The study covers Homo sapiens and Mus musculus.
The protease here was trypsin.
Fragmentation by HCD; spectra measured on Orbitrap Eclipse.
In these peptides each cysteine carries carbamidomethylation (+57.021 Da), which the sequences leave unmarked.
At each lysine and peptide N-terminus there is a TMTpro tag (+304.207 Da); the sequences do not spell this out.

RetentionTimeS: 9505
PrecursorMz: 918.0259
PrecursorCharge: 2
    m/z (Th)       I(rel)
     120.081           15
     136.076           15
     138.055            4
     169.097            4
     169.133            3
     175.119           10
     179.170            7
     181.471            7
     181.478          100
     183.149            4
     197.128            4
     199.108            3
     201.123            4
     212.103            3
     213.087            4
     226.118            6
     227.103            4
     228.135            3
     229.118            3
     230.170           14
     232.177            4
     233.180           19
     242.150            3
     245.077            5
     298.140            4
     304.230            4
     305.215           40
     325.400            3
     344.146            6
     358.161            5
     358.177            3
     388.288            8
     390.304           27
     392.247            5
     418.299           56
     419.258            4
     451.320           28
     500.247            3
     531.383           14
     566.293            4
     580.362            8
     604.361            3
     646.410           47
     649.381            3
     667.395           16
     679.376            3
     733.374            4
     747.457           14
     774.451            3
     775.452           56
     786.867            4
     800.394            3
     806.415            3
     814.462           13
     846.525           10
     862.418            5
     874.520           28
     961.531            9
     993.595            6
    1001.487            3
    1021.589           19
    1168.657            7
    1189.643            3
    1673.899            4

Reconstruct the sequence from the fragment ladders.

Since the precursor at m/z 918.0259 has charge 2+, its neutral mass is 1834.037 Da.

y ions, from the C-terminus, starting at water plus a proton (19.018):
y1 451.320: +432.302 = K(+304.21)
y2 580.362: +129.042 = E
y3 667.395: +87.033 = S
y4 814.462: +147.067 = F
y5 961.531: +147.069 = F
y7 1189.643: +228.112 = tentatively D + L/I, or E + V, or M + P, order unknown
The gap from the last y ion to the whole peptide (MH+) is 645.40, which corresponds to residues not identified by this step

We read the b series from the N-terminus, starting from a proton (1.007):
b1 418.299: +417.292 = L/I with the terminal +304.21
b2 531.383: +113.084 = L/I
b3 646.410: +115.027 = D
b4 775.452: +129.042 = E
b5 874.520: +99.068 = V
b6 1021.589: +147.069 = F
b7 1168.657: +147.068 = F
Subtracting water and the last b ion from MH+: 648.38 = residues not identified by this step

The assignment is LLDEVFFSEK, and calculation gives its mass as 1834.037 Da. The masses do not tell L from I, so that choice is not read from the ladders.

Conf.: very high
What each peak is:
- 120.081: imm. F
- 201.123: int(LD-CO)
- 229.118: int(LD)
- 245.077: int(DE)
- 305.215: intact tag
- 344.146: int(DEV)
- 358.161: int(LDE)
- 390.304: a1
- 418.299: b1
- 451.320: y1
- 531.383: b2
- 580.362: y2
- 646.410: b3
- 649.381: y3-H2O
- 667.395: y3
- 747.457: a4
- 775.452: b4
- 814.462: y4
- 846.525: a5
- 874.520: b5
- 961.531: y5
- 993.595: a6
- 1021.589: b6
- 1168.657: b7
- 1189.643: y7